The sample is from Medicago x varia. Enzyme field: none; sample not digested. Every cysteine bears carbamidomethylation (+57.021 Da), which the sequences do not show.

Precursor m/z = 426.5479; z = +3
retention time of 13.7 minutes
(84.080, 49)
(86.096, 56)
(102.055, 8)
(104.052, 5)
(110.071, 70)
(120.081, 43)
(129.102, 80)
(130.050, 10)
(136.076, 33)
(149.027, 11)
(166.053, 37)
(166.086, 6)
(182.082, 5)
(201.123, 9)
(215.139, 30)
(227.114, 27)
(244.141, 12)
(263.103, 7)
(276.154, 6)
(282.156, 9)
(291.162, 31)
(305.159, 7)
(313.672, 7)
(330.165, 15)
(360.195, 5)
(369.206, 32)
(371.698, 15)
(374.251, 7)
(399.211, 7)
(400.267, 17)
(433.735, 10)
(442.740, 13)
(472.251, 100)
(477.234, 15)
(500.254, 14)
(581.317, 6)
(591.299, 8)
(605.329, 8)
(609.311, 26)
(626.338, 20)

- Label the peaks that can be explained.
  84.080 [imm(K-NH3)]; 86.096 [imm(L/I)]; 102.055 [y1-CH4SO]; 104.052 [imm(M)]; 110.071 [imm(H)]; 120.081 [imm(F)]; 166.053 [y1]; 215.139 [y2-CH4SO]; 227.114 [b2-NH3]; 244.141 [b2]; 263.103 [internal FD]; 305.159 [b5^2]; 330.165 [y3-CH4SO]; 369.206 [b6^2]; 433.735 [b7-H2O^2]; 442.740 [b7^2]; 472.251 [b4]; 477.234 [y4-CH4SO]; 500.254 [b8^2]; 581.317 [a5]; 591.299 [b5-H2O]; 605.329 [y5-CH4SO]; 609.311 [b5]

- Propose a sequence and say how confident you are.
  SRIDHKFDLM[+15.9949] (confidence 0.99)